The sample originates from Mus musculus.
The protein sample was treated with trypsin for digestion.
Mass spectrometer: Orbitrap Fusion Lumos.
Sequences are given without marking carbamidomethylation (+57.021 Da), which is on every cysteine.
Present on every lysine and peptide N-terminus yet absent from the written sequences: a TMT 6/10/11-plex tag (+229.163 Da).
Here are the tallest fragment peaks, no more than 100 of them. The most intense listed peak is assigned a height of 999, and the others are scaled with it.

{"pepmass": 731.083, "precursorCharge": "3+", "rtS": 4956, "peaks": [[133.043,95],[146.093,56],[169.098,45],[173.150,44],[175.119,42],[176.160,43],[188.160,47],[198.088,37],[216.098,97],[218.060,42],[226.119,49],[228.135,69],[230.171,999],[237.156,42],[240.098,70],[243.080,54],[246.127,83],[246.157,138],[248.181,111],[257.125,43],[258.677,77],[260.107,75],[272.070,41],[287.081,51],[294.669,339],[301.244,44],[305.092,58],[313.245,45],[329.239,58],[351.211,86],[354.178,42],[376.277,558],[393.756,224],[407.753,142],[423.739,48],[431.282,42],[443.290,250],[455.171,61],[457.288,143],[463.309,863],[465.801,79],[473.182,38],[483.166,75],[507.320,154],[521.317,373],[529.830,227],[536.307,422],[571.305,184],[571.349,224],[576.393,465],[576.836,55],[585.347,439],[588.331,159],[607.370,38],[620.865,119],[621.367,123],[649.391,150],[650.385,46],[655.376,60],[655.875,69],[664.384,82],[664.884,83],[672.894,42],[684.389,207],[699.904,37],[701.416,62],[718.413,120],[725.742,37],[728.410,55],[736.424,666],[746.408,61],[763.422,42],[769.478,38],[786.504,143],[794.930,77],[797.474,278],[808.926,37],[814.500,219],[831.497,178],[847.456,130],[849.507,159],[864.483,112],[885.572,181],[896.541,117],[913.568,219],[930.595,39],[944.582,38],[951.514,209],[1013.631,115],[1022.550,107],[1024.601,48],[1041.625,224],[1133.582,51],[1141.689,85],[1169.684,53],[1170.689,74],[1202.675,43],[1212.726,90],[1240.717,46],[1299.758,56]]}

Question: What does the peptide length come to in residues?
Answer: A total of 15 residues.

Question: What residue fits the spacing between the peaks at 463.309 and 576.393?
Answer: Gap of 113.084 observed, consistent with residue mass 113.084 for leucine or isoleucine (L/I).

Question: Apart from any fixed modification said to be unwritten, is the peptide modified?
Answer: Negative.

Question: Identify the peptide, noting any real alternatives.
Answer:
#1 SRDLLVQQASQCLSK, probability 0.99

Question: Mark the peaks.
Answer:
mz,ion
133.043,C(cam) immonium
198.088,internal SQ-H2O
216.098,internal SQ
228.135,internal VQ
230.171,tag ion
237.156,b2^2
257.125,internal QQ
294.669,b3^2
351.211,b4^2
376.277,y1
407.753,b5^2
423.739,y5-H2O^2
457.288,b6^2
463.309,y2
521.317,b7^2
571.305,b3-NH3
576.393,y3
576.836,b8-NH3^2
585.347,b8^2
588.331,b3
620.865,b9^2
621.367,b9^2 isotope
655.376,b10-H2O^2
655.875,b10-H2O^2 isotope
664.384,b10^2
664.884,b10^2 isotope
684.389,b4-NH3
701.416,b4
718.413,y4-H2O
728.410,b11^2
736.424,y4
786.504,a5
797.474,b5-NH3
814.500,b5
847.456,y5-NH3
864.483,y5
885.572,a6
896.541,b6-NH3
913.568,b6
951.514,y6
1013.631,a7
1022.550,y7
1024.601,b7-NH3
1041.625,b7
1133.582,y8-NH3
1141.689,a8
1169.684,b8
1170.689,b8 isotope
1212.726,a9
1240.717,b9

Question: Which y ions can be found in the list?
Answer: y1, y2, y3, y4, y5, y6 and y7.

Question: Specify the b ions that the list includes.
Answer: b2, b3, b4, b5, b6, b7, b8, b9, b10 and b11.